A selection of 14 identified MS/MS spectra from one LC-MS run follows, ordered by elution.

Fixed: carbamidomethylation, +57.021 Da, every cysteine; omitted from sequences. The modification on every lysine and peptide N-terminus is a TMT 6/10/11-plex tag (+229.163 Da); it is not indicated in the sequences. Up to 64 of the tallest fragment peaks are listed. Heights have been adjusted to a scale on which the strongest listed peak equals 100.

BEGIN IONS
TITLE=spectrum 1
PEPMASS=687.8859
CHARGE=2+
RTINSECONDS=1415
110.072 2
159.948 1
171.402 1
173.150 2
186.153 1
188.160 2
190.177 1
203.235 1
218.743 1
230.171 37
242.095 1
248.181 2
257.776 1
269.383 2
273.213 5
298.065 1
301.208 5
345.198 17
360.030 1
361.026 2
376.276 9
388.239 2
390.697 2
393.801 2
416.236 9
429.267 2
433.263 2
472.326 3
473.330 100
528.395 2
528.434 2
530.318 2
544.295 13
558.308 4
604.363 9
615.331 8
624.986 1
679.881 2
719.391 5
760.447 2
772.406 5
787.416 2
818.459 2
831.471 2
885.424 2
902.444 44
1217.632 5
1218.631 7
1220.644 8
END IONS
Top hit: DAQAATDPK
Certainty: 0.99
Ions assigned: 230.171 -> intact tag, 345.198 -> b1, 376.276 -> y1, 388.239 -> a2, 416.236 -> b2, 473.330 -> y2, 544.295 -> b3, 615.331 -> b4, 760.447 -> y5, 787.416 -> b6, 885.424 -> b7-NH3, 902.444 -> b7

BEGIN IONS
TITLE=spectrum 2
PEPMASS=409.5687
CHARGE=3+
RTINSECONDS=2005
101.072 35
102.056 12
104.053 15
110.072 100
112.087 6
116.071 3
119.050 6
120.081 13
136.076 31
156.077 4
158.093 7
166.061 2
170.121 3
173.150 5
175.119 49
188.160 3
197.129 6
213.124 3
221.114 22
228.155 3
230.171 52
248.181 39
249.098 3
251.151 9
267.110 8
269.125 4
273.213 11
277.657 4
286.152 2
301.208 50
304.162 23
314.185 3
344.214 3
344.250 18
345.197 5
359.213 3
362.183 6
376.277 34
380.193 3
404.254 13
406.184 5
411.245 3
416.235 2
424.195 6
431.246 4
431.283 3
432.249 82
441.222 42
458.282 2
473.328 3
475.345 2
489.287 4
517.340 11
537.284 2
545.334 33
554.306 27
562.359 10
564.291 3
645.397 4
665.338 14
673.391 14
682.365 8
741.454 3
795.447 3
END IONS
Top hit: AMLQLHER
Certainty: 0.99
Ions assigned: 101.072 -> immonium Q, 102.056 -> immonium E, 104.053 -> immonium M, 110.072 -> immonium H, 112.087 -> immonium R-NH3, 158.093 -> y1-NH3, 175.119 -> y1, 221.114 -> y3²⁺, 230.171 -> intact tag, 249.098 -> int HE-H2O, 251.151 -> int LH, 267.110 -> int HE, 273.213 -> a1, 277.657 -> y4²⁺, 286.152 -> y2-H2O, 301.208 -> b1, 304.162 -> y2, 362.183 -> int LHE-H2O, 380.193 -> int LHE, 404.254 -> a2, 424.195 -> y3-NH3, 432.249 -> b2, 441.222 -> y3, 517.340 -> a3, 537.284 -> y4-NH3, 545.334 -> b3, 554.306 -> y4, 645.397 -> a4, 665.338 -> y5-NH3, 673.391 -> b4, 682.365 -> y5, 795.447 -> y6

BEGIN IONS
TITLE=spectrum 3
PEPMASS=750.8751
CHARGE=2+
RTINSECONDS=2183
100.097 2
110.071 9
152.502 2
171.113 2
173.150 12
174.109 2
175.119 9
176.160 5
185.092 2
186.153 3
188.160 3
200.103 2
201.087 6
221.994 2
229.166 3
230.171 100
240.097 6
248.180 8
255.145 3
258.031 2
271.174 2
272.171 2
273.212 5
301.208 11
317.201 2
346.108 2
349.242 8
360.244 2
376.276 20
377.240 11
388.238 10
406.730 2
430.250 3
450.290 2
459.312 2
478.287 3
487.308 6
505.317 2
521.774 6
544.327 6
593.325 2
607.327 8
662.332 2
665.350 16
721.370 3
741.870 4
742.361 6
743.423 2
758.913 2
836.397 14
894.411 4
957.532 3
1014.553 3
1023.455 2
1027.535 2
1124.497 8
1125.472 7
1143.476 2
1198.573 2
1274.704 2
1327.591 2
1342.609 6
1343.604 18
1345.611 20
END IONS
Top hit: FTENDCEK
Certainty: 0.99
Ions assigned: 230.171 -> intact tag, 349.242 -> a1, 376.276 -> y1, 377.240 -> b1, 450.290 -> a2, 478.287 -> b2, 487.308 -> y2-H2O, 505.317 -> y2, 607.327 -> b3, 665.350 -> y3, 721.370 -> b4, 741.870 -> parent-H2O²⁺, 742.361 -> parent-NH3²⁺, 836.397 -> b5, 894.411 -> y5, 1023.455 -> y6, 1124.497 -> y7, 1125.472 -> b7

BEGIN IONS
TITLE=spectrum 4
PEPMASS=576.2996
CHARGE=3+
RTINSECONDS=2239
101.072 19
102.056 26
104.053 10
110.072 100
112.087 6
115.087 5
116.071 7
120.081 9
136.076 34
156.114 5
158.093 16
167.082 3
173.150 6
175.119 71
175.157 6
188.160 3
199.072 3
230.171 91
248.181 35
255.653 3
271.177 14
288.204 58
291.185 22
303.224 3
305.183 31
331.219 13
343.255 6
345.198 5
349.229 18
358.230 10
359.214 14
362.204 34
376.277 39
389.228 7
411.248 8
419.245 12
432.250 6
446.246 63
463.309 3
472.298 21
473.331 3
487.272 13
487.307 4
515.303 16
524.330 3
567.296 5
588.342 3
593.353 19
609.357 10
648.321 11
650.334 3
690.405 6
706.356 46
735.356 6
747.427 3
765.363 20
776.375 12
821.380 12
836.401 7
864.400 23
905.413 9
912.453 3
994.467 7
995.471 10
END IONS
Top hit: EIHNVEQNDMLR
Certainty: 0.99
Ions assigned: 101.072 -> immonium Q, 102.056 -> immonium E, 104.053 -> immonium M, 110.072 -> immonium H, 112.087 -> immonium R-NH3, 158.093 -> y1-NH3, 175.119 -> y1, 230.171 -> intact tag, 271.177 -> y2-NH3, 288.204 -> y2, 305.183 -> b3²⁺, 331.219 -> a1, 359.214 -> b1, 362.204 -> b4²⁺, 419.245 -> y3, 472.298 -> b2, 609.357 -> b3, 648.321 -> y5, 776.375 -> y6, 905.413 -> y7

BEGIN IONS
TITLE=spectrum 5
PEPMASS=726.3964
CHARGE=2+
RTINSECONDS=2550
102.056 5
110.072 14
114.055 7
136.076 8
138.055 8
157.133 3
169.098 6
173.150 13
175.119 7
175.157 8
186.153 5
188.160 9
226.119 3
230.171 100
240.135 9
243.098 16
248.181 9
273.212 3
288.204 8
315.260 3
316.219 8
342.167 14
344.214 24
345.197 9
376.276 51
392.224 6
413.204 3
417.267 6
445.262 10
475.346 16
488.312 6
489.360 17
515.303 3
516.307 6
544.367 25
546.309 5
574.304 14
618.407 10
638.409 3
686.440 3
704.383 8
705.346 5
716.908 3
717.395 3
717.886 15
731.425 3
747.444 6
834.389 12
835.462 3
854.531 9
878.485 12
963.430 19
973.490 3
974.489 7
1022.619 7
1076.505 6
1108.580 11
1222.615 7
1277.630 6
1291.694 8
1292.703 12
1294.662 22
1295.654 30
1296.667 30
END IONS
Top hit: NTEMEELK
Certainty: 0.99
Ions assigned: 102.056 -> immonium E, 230.171 -> intact tag, 316.219 -> a1, 344.214 -> b1, 376.276 -> y1, 417.267 -> a2, 445.262 -> b2, 489.360 -> y2, 546.309 -> a3, 574.304 -> b3, 618.407 -> y3, 705.346 -> b4, 717.395 -> parent-H2O²⁺, 717.886 -> parent-NH3²⁺, 747.444 -> y4, 834.389 -> b5, 878.485 -> y5, 963.430 -> b6, 1076.505 -> b7, 1108.580 -> y7

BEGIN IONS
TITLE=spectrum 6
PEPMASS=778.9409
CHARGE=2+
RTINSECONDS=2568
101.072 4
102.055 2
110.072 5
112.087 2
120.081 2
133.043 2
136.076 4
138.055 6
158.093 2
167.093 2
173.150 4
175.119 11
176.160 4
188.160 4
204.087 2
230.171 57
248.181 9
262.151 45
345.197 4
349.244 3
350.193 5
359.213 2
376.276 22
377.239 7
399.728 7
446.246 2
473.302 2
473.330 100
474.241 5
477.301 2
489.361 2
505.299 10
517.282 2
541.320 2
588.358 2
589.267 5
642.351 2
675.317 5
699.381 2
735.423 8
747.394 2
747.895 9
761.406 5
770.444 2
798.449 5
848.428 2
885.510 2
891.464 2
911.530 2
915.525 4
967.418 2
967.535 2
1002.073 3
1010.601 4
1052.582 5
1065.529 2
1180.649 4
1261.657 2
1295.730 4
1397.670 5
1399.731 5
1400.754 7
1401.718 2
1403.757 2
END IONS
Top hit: FQHGVIVAVDSR
Certainty: 0.99
Ions assigned: 101.072 -> immonium Q, 110.072 -> immonium H, 112.087 -> immonium R-NH3, 120.081 -> immonium F, 158.093 -> y1-NH3, 175.119 -> y1, 230.171 -> intact tag, 262.151 -> y2, 349.244 -> a1, 377.239 -> b1, 477.301 -> a2, 505.299 -> b2, 541.320 -> b8²⁺, 642.351 -> b3, 699.381 -> b4, 798.449 -> b5, 911.530 -> b6, 915.525 -> y9, 1010.601 -> b7, 1052.582 -> y10, 1180.649 -> y11, 1295.730 -> b10

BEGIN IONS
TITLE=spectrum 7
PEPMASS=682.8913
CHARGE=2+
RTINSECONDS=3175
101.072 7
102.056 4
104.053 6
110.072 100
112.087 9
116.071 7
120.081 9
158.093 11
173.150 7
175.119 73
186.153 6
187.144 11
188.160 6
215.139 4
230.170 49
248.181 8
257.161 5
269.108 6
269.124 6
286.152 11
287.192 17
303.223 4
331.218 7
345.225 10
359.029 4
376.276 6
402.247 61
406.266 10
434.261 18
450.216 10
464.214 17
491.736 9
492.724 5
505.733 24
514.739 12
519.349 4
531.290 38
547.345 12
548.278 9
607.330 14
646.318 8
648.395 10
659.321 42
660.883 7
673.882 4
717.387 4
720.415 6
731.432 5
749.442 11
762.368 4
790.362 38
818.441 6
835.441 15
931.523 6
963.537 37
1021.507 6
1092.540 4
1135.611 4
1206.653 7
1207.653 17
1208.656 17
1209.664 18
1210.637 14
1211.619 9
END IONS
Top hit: GFITTVDVQR
Certainty: 0.99
Ions assigned: 101.072 -> immonium Q, 112.087 -> immonium R-NH3, 120.081 -> immonium F, 158.093 -> y1-NH3, 175.119 -> y1, 230.170 -> intact tag, 286.152 -> y2-NH3, 287.192 -> b1, 402.247 -> y3, 406.266 -> a2, 434.261 -> b2, 519.349 -> a3, 531.290 -> y9-NH3²⁺, 547.345 -> b3, 648.395 -> b4, 673.882 -> parent-H2O²⁺, 717.387 -> y6, 731.432 -> b5-H2O, 749.442 -> b5, 818.441 -> y7, 931.523 -> y8, 963.537 -> b7

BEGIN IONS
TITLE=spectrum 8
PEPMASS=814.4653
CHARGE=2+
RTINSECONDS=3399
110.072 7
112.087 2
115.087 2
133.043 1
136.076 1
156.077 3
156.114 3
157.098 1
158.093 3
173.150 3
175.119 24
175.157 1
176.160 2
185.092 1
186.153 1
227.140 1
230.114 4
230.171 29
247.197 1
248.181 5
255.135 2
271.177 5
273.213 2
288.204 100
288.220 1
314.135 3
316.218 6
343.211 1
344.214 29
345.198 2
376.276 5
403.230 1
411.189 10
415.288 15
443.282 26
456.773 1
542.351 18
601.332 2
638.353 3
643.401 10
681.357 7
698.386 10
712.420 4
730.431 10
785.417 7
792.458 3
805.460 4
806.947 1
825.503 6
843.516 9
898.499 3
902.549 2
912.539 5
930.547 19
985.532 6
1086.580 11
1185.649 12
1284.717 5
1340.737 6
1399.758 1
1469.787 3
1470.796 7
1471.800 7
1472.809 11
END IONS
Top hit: NVVTSLSPPTDLR
Certainty: 0.99
Ions assigned: 112.087 -> immonium R-NH3, 157.098 -> int SP-CO, 158.093 -> y1-NH3, 175.119 -> y1, 185.092 -> int SP, 230.171 -> intact tag, 271.177 -> y2-NH3, 288.204 -> y2, 314.135 -> int PTD, 316.218 -> a1, 344.214 -> b1, 403.230 -> y3, 411.189 -> int PPTD, 415.288 -> a2, 443.282 -> b2, 542.351 -> b3, 601.332 -> y5, 643.401 -> b4, 681.357 -> y6-NH3, 698.386 -> y6, 712.420 -> b5-H2O, 730.431 -> b5, 785.417 -> y7, 805.460 -> parent-H2O²⁺, 825.503 -> b6-H2O, 843.516 -> b6, 898.499 -> y8, 902.549 -> a7, 912.539 -> b7-H2O, 930.547 -> b7, 985.532 -> y9, 1086.580 -> y10, 1185.649 -> y11, 1284.717 -> y12, 1340.737 -> b11

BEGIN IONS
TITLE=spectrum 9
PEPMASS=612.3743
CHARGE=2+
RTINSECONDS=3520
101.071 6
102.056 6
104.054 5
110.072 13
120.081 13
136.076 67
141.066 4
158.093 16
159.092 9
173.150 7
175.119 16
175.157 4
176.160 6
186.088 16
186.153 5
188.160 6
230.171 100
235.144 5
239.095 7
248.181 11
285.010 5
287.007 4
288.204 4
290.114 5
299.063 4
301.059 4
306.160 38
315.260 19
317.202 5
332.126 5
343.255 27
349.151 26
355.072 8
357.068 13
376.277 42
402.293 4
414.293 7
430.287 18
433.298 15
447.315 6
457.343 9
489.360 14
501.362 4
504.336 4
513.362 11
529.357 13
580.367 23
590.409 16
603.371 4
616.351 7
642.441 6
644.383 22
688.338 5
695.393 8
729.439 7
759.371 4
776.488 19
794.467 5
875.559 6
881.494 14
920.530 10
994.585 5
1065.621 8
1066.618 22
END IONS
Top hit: LSVDFGK
Certainty: 0.99
Ions assigned: 120.081 -> immonium F, 230.171 -> intact tag, 315.260 -> a1, 343.255 -> b1, 376.277 -> y1, 402.293 -> a2, 430.287 -> b2, 433.298 -> y2, 501.362 -> a3, 529.357 -> b3, 580.367 -> y3, 603.371 -> parent-H2O²⁺, 644.383 -> b4, 695.393 -> y4, 794.467 -> y5, 881.494 -> y6

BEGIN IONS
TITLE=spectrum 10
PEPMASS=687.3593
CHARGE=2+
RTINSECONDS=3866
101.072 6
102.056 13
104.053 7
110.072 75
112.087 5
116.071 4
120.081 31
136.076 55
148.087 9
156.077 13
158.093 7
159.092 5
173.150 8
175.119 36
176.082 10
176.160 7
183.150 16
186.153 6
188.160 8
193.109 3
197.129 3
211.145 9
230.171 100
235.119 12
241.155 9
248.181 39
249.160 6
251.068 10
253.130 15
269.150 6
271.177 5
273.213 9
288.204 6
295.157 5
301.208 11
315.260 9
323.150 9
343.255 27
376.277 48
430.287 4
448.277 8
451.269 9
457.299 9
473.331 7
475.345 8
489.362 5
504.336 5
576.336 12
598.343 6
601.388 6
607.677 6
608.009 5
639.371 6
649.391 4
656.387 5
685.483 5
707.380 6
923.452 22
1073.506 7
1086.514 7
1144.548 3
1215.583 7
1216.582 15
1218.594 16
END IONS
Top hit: AFQMSEYLR
Certainty: 0.99
Ions assigned: 101.072 -> immonium Q, 102.056 -> immonium E, 104.053 -> immonium M, 112.087 -> immonium R-NH3, 120.081 -> immonium F, 136.076 -> immonium Y, 158.093 -> y1-NH3, 175.119 -> y1, 230.171 -> intact tag, 271.177 -> y2-NH3, 273.213 -> a1, 288.204 -> y2, 301.208 -> b1, 448.277 -> b2, 451.269 -> y3, 576.336 -> b3, 707.380 -> b4, 923.452 -> b6, 1073.506 -> y8, 1086.514 -> b7

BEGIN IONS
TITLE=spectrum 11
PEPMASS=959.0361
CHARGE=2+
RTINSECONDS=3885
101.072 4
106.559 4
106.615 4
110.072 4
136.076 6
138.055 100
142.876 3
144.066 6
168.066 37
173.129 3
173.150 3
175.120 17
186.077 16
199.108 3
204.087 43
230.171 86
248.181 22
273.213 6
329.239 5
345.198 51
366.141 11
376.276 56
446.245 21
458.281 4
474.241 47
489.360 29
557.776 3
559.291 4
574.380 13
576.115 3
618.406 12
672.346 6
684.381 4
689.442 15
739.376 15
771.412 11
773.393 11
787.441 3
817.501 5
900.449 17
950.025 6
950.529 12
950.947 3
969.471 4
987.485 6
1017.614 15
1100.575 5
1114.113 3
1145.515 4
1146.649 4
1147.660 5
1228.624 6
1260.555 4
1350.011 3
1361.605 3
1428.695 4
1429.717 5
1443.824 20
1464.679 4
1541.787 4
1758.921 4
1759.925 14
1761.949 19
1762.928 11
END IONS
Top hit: DEPTVESLQAEIK
Certainty: 0.99
Ions assigned: 101.072 -> immonium Q, 199.108 -> int PT, 230.171 -> intact tag, 345.198 -> b1, 376.276 -> y1, 446.245 -> a2, 474.241 -> b2, 489.360 -> y2, 618.406 -> y3, 672.346 -> b4, 689.442 -> y4, 771.412 -> b5, 817.501 -> y5, 900.449 -> b6, 950.025 -> parent-H2O²⁺, 950.529 -> parent-NH3²⁺, 969.471 -> b7-H2O, 987.485 -> b7, 1017.614 -> y7, 1100.575 -> b8, 1146.649 -> y8, 1147.660 -> y8 isotope, 1228.624 -> b9, 1428.695 -> b11, 1443.824 -> y11, 1541.787 -> b12

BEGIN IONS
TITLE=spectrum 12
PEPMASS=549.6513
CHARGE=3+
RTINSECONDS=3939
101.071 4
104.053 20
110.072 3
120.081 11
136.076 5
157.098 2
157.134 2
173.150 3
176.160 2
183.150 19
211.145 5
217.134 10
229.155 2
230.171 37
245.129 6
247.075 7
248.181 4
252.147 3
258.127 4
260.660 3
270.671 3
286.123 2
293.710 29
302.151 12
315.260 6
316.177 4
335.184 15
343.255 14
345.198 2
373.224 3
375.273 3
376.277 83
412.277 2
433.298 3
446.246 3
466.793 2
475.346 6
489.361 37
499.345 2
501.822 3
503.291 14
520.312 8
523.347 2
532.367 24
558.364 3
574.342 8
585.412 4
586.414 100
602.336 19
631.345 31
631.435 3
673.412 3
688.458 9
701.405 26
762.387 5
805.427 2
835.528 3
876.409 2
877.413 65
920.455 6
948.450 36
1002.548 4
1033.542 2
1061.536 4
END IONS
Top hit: ICQMDAIPLK
Certainty: 0.99
Ions assigned: 101.071 -> immonium Q, 104.053 -> immonium M, 183.150 -> int IP-CO, 211.145 -> int IP, 230.171 -> intact tag, 247.075 -> int MD, 293.710 -> y3²⁺, 315.260 -> a1, 343.255 -> b1, 376.277 -> y1, 489.361 -> y2, 503.291 -> b2, 586.414 -> y3, 631.345 -> b3, 762.387 -> b4, 877.413 -> b5, 920.455 -> a6, 948.450 -> b6, 1033.542 -> a7, 1061.536 -> b7

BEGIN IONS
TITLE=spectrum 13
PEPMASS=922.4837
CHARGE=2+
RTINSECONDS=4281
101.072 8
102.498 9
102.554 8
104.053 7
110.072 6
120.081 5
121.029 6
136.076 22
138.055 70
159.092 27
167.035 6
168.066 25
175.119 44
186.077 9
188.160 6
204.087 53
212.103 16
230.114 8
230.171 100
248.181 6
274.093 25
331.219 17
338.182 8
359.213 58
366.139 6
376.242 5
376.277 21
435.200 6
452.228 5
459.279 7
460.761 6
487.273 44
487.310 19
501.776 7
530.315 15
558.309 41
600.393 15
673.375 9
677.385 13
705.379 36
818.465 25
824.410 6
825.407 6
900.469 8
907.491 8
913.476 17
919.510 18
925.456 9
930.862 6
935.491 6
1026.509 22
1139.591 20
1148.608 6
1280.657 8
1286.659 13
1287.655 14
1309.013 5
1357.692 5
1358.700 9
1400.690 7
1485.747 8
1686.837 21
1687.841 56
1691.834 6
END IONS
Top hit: EQAFLTTQMLNYR
Certainty: 0.99
Ions assigned: 101.072 -> immonium Q, 104.053 -> immonium M, 120.081 -> immonium F, 136.076 -> immonium Y, 175.119 -> y1, 212.103 -> int TQ-H2O, 230.114 -> int TQ, 230.171 -> intact tag, 331.219 -> a1, 338.182 -> y2, 359.213 -> b1, 435.200 -> y3-NH3, 452.228 -> y3, 459.279 -> a2, 487.273 -> b2, 530.315 -> a3, 558.309 -> b3, 677.385 -> a4, 705.379 -> b4, 818.465 -> b5, 824.410 -> y6, 825.407 -> y6 isotope, 913.476 -> parent-H2O²⁺, 919.510 -> b6, 925.456 -> y7, 1026.509 -> y8, 1139.591 -> y9, 1148.608 -> b8, 1286.659 -> y10, 1287.655 -> y10 isotope, 1357.692 -> y11, 1485.747 -> y12

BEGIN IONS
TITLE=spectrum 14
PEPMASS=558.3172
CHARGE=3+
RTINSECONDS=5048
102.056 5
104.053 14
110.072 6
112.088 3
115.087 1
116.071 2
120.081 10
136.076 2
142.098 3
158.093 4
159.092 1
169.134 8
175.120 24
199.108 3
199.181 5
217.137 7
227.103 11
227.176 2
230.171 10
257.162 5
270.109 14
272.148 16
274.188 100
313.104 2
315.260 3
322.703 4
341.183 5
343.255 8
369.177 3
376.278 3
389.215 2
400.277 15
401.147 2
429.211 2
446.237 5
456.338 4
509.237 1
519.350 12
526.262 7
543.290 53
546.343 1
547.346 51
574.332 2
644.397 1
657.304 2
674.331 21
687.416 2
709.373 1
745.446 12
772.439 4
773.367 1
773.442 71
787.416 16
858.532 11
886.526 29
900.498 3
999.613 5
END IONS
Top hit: LGFPEIIMPGDVR
Certainty: 0.99
Ions assigned: 102.056 -> immonium E, 104.053 -> immonium M, 112.088 -> immonium R-NH3, 120.081 -> immonium F, 158.093 -> y1-NH3, 175.120 -> y1, 199.108 -> int PE-CO, 199.181 -> int II-CO, 227.103 -> int PE, 227.176 -> int II, 230.171 -> intact tag, 257.162 -> y2-NH3, 270.109 -> int PGD, 272.148 -> y5²⁺, 274.188 -> y2, 315.260 -> a1, 343.255 -> b1, 369.177 -> int PGDV, 389.215 -> y3, 400.277 -> b2, 401.147 -> int MPGD, 429.211 -> y4-NH3, 446.237 -> y4, 519.350 -> a3, 526.262 -> y5-NH3, 543.290 -> y5, 547.346 -> b3, 644.397 -> b4, 657.304 -> y6-NH3, 674.331 -> y6, 745.446 -> a5, 773.442 -> b5, 787.416 -> y7, 858.532 -> a6, 886.526 -> b6, 900.498 -> y8, 999.613 -> b7

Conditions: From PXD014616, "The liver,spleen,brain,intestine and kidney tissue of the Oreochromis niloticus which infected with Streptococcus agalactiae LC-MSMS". Species sampled: Oreochromis niloticus niloticus. Enzymatic digestion was performed using trypsin. Tandem mass spectra were obtained on Q Exactive by means of HCD fragmentation.